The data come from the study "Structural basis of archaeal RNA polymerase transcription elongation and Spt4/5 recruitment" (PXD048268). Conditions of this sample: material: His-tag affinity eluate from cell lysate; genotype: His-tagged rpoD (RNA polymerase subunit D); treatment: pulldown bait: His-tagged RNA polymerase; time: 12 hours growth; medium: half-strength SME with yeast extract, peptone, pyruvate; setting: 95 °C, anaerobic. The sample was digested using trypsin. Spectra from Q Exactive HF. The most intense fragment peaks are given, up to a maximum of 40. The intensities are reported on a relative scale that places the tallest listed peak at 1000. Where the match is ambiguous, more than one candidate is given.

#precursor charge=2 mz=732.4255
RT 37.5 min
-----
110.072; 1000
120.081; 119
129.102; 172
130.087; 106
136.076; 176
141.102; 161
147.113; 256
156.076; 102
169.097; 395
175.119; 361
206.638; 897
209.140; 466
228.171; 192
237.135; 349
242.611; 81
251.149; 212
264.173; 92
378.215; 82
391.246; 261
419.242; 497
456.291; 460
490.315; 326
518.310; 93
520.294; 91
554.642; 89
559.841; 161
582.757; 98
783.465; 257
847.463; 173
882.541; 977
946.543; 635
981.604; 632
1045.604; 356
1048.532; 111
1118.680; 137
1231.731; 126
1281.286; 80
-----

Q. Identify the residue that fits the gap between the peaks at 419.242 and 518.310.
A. The spacing comes out at 99.068. That corresponds to valine (V), residue mass 99.068.

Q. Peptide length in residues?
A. Number of residues: 13.

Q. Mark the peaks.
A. 175.119 -> y1, 520.294 -> y4, 847.463 -> y7, 946.543 -> y8, 1045.604 -> y9, 169.097 -> b2, 419.242 -> b4, 518.310 -> b5, 456.291 -> y4-CH4SO, 882.541 -> y8-CH4SO, 264.173 -> b3-H2O, 141.102 -> a2, 391.246 -> a4, 490.315 -> a5, 110.072 -> imm. H

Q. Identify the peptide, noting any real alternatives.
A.
1. APLHVVVLDM(ox)VVR (confident, 99%)